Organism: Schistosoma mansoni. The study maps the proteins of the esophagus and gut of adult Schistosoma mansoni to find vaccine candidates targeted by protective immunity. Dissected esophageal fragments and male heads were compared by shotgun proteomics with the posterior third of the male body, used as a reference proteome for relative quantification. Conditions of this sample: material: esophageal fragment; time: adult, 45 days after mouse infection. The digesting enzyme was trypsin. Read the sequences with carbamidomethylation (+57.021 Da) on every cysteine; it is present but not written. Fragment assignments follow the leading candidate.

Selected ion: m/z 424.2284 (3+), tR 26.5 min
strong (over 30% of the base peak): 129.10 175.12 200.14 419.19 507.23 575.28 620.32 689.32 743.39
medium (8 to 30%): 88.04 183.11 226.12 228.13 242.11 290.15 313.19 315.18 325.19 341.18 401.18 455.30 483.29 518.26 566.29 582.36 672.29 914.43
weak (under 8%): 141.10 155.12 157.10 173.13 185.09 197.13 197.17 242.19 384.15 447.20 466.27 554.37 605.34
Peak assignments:
175.12,y1 +R
290.15,y2 +D
419.19,y3 +E
518.26,y4 +V
575.28,y5 +G
689.32,y6 +N
242.19,b2 +KI
483.29,b5 +PSG
582.36,b6 +V
401.18,y3-H2O
672.29,y6-NH3
914.43,y9-H2O
466.27,b5-NH3
455.30,a5
554.37,a6
242.11,int. PSG
341.18,int. PSGV
88.04,Imm-D
Proposed peptides:
#1 KIPSGVNGVEDR - 0.99
Modifications: none
Molecular formula: C53H91N17O19
Calculated monoisotopic mass: 1269.6677 Da
Explained intensity: 47%
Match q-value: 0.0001
Protein match: dihydropyrimidinase (G4VES1)
Residues the ladder does not order: K1-I2, P3-G5